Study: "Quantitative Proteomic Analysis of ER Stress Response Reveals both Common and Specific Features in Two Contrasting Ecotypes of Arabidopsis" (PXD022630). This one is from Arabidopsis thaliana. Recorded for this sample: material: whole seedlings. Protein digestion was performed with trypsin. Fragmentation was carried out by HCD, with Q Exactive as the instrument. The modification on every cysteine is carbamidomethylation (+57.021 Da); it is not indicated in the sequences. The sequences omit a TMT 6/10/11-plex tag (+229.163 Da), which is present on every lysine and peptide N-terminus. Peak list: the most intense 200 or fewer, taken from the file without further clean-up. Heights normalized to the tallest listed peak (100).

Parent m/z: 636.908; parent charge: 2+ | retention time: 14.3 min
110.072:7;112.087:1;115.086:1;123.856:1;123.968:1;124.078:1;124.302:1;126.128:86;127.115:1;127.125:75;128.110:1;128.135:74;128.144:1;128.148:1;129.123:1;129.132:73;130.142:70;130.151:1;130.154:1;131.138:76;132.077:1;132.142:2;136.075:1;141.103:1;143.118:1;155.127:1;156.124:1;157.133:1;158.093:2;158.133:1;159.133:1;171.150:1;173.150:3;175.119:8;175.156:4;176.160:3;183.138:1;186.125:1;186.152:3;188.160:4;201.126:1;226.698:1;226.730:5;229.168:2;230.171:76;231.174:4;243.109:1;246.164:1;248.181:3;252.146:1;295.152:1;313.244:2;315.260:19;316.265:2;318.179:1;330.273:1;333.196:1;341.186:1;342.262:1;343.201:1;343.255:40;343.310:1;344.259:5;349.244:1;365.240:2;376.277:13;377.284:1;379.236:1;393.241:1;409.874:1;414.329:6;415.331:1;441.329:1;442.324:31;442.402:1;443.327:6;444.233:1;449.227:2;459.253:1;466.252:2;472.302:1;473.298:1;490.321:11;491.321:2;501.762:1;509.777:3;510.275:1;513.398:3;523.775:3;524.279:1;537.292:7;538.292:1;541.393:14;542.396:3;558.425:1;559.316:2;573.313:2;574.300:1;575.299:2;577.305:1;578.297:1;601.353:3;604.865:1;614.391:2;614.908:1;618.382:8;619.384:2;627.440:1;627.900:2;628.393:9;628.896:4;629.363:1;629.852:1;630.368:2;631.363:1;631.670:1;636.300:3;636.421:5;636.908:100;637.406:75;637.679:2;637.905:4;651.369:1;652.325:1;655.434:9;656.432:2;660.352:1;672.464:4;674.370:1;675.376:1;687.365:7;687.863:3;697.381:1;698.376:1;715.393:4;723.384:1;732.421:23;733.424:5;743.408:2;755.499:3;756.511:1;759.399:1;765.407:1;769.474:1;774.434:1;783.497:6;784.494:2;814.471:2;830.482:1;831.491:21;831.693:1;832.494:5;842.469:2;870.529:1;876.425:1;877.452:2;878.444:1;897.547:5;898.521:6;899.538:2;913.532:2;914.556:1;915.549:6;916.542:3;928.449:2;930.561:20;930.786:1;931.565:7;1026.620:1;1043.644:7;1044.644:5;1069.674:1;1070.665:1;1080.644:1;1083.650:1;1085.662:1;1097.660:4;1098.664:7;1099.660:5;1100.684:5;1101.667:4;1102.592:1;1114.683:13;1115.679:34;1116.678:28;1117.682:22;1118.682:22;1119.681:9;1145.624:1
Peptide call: LVVNQNK
Assignment confidence: probable, 90%
Other possibilities: none close
Modified residues: only the fixed ones
Chemical formula: C51[13C]8H103N13[15N]2O15
Calculated mass: 1271.7967 Da
Intensity explained: 73%
Backbone bonds with an ion: 6 of 6
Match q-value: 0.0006
Neutral mass: 1271.801 Da
Peaks accounted for:
| m/z | ion |
|---|---|
| 126.13 | reporter ion |
| 127.13 | reporter ion |
| 128.14 | reporter ion |
| 129.13 | reporter ion |
| 130.14 | reporter ion |
| 131.14 | reporter ion |
| 132.14 | reporter ion iso1 |
| 230.17 | intact tag |
| 231.17 | intact tag iso1 |
| 243.11 | internal NQ |
| 315.26 | a1 |
| 316.27 | a1 iso1 |
| 343.26 | b1 |
| 344.26 | b1 iso1 |
| 376.28 | y1 |
| 377.28 | y1 iso1 |
| 414.33 | a2 |
| 415.33 | a2 iso1 |
| 442.32 | b2 |
| 443.33 | b2 iso1 |
| 472.30 | y2-18 |
| 473.30 | y2-17 |
| 490.32 | y2 |
| 491.32 | y2 iso1 |
| 513.40 | a3 |
| 541.39 | b3 |
| 542.40 | b3 iso1 |
| 601.35 | y3-17 |
| 618.38 | y3 |
| 619.38 | y3 iso1 |
| 627.44 | a4 |
| 627.90 | parent-18^2 |
| 628.39 | parent-17^2 |
| 628.90 | parent-17^2 iso1 |
| 636.91 | parent^2 |
| 637.41 | parent^2 iso1 |
| 637.91 | parent^2 iso2 |
| 655.43 | b4 |
| 656.43 | b4 iso1 |
| 715.39 | y4-17 |
| 732.42 | y4 |
| 733.42 | y4 iso1 |
| 755.50 | a5 |
| 756.51 | a5 iso1 |
| 783.50 | b5 |
| 784.49 | b5 iso1 |
| 814.47 | y5-17 |
| 831.49 | y5 |
| 832.49 | y5 iso1 |
| 913.53 | y6-17 |
| 930.56 | y6 |
| 931.57 | y6 iso1 |